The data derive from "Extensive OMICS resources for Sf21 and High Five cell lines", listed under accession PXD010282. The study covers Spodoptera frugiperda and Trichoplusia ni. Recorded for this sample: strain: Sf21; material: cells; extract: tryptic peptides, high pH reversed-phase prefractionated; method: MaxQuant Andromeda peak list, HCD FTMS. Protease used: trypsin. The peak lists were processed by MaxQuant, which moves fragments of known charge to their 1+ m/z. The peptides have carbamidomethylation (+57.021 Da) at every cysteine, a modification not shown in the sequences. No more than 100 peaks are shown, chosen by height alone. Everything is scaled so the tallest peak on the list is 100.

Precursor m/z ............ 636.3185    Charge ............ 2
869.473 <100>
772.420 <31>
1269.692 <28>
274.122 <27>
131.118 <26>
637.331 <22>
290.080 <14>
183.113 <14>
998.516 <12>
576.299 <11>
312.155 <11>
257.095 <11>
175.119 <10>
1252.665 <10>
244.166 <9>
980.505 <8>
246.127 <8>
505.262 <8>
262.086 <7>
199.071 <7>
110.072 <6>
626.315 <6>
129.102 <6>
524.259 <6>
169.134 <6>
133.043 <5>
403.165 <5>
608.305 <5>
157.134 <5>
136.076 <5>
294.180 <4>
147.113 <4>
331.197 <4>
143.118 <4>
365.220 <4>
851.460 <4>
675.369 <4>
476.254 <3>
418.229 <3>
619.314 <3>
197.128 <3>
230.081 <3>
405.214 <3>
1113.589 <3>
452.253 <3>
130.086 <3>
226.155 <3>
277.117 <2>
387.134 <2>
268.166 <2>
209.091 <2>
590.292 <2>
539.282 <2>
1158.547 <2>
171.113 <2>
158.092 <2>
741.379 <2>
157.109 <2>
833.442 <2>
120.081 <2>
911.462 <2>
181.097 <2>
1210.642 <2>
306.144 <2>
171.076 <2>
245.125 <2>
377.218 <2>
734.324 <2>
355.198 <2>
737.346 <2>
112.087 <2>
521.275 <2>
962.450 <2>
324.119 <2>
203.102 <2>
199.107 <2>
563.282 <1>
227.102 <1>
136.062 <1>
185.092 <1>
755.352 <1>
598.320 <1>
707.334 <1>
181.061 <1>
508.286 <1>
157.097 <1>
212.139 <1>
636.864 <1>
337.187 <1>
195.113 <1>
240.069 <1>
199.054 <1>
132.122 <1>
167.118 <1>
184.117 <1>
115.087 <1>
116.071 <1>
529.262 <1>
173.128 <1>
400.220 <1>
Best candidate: ICEPPVASSSPK
Match probability: 0.99
Modifications: only the fixed ones; Elemental formula: C54H90N14O19S; Intensity explained: 57%; Neutral mass: 1270.622 Da; Residues whose order the peaks leave open: none
Ions assigned: 129.102: y1-18, 130.086: y1-17, 133.043: immonium C(cam), 143.118: internal-VA-28, 147.113: y1, 157.097: internal-SP-28, 167.118: internal-PP-28, 169.134: internal-PV-28, 171.113: internal-VA, 185.092: internal-SP, 195.113: internal-PP, 197.128: internal-PV, 199.107: internal-EP-28, 209.091: internal-EP-18, 226.155: y2-18, 227.102: internal-EP, 244.166: y2, 246.127: a2, 262.086: internal-CE-28, 268.166: internal-PVA, 274.122: b2, 290.080: internal-CE, 294.180: internal-PPV, 331.197: y3, 355.198: internal-PVAS, 365.220: internal-PPVA, 387.134: internal-CEP, 400.220: y4-18, 403.165: b3, 418.229: y4, 452.253: internal-PPVAS, 505.262: y5, 529.262: internal-PVASSS, 539.282: internal-PPVASS, 576.299: y6, 675.369: y7, 772.420: y8, 851.460: y9-18, 869.473: y9, 980.505: y10-18, 998.516: y10, 1158.547: y11